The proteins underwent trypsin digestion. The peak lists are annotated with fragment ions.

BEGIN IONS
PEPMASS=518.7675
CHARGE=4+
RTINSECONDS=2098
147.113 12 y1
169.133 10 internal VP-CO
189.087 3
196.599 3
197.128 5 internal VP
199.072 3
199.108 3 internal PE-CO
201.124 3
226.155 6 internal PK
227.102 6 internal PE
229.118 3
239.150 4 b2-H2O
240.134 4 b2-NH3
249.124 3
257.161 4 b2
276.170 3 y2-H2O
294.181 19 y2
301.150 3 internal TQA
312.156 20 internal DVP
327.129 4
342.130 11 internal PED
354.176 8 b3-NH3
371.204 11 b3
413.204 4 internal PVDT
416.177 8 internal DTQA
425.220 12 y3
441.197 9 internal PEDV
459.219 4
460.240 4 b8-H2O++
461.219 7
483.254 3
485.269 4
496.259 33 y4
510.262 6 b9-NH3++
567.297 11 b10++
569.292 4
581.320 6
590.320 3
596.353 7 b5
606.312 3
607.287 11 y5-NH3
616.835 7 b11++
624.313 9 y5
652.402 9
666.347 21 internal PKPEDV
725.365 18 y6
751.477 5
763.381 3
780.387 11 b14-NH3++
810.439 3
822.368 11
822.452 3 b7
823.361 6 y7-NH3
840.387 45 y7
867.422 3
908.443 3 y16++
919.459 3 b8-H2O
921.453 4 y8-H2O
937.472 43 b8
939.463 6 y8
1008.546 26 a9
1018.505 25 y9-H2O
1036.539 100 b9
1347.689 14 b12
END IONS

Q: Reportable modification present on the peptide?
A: The answer is no.

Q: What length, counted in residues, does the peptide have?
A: Residue count: 18.

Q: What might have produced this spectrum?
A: KQNPKPEDVPVDTQAMFK
Estimated confidence: 0.99